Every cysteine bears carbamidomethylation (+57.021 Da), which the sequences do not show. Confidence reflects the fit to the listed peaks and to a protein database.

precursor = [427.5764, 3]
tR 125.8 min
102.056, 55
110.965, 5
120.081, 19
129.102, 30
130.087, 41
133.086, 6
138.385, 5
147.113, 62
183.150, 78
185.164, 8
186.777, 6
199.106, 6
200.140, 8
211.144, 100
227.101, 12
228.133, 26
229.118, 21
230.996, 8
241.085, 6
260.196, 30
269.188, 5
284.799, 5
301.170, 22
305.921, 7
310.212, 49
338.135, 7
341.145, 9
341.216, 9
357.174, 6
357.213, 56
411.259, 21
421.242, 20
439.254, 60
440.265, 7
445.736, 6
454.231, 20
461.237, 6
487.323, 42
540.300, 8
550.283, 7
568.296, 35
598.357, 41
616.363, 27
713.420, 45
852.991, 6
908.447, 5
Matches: {"PLVEEPQ[Deamidated]NLIK": "95%"}
Elemental formula: C58H97N13O19 | Intensity explained: 83% | Cleavages seen: 8 of 10 | Organism: Homo sapiens | Order taken from the database: P1-L2, N8-L9
Peak assignments: b2 = 211.144, a2 = 183.150, y1 = 147.113, b4 = 439.254, y6^2+ = 357.213, imm. E = 102.056, b3 = 310.212, y6 = 713.420, y4 = 487.323, y1-NH3 = 130.087, b5 = 568.296, y1-H2O = 129.102, y2 = 260.196, y5 = 616.363, int NL = 228.133, int VE = 229.118, a4 = 411.259, int PQ[Deamidated]NL = 454.231, b4-H2O = 421.242, int EP = 227.101, int PQ[Deamidated]N = 341.145, int NLI = 341.216, a5 = 540.300, int NL-CO = 200.140, b5-H2O = 550.283, int Q[Deamidated]NL = 357.174, int EP-CO = 199.106

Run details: The sample analysed here came from Homo sapiens. Sample conditions: material: colorectal tissue, microdissected cells (FFPE); clinical group: normal mucosa. Proteins were subjected to digestion with trypsin. Fragmented using HCD.